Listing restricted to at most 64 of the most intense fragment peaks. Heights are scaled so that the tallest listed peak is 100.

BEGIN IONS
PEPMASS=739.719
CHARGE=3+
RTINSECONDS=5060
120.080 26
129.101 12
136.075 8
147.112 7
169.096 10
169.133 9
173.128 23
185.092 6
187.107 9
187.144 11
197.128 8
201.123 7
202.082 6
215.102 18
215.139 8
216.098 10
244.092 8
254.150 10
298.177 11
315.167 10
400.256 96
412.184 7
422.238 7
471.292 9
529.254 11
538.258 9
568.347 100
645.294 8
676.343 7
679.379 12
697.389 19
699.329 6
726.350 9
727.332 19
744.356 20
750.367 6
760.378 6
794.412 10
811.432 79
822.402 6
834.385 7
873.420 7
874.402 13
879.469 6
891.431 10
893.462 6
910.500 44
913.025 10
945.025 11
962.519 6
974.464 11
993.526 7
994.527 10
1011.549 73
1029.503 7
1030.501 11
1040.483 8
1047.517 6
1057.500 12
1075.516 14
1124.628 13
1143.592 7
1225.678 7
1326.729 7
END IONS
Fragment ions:
- 147.112: y1 +K
- 400.256: y4 +PGV
- 471.292: y5 +A
- 568.347: y6 +P
- 697.389: y7 +E
- 811.432: y8 +N
- 910.500: y9 +V
- 1011.549: y10 +T
- 1124.628: y11 +I
- 1225.678: y12 +T
- 1326.729: y13 +T
- 215.102: b2 +VD
- 744.356: b7
- 891.431: b8 +F
- 129.101: y1-H2O
- 679.379: y7-H2O
- 794.412: y8-NH3
- 893.462: y9-NH3
- 993.526: y10-H2O
- 994.527: y10-NH3
- 412.184: b4-H2O
- 726.350: b7-H2O
- 727.332: b7-NH3
- 873.420: b8-H2O
- 874.402: b8-NH3
- 974.464: b9-H2O
- 1075.516: b10-H2O
- 187.107: a2
- 169.096: internal PA
- 173.128: internal TV-CO
- 187.144: internal TI-CO
- 197.128: internal TI-H2O
- 201.123: internal TV
- 202.082: internal NS
- 215.139: internal TI
- 216.098: internal TN
- 244.092: internal NE
- 254.150: internal PGV
- 315.167: internal SNL
- 422.238: internal PAPGV
- 120.080: imm(F)
Peptide call: VDTNSNLFTTITVNEPAPGVK (99%)
Mods: none
Formula: C97H157N25O34
Theoretical neutral mass: 2216.1325 Da
Bonds covered: 13 of 20
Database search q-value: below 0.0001
Protein's organism: Pisum sativum
Observed mass: 2216.135 Da

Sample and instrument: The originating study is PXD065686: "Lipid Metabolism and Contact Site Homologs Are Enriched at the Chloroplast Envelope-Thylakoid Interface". Material from Lathyrus oleraceus was analysed. The sample: material: chloroplast membrane fraction; extract: sucrose gradient membrane fraction, in-gel tryptic digest. The digesting enzyme was trypsin. Data were collected on Orbitrap Eclipse.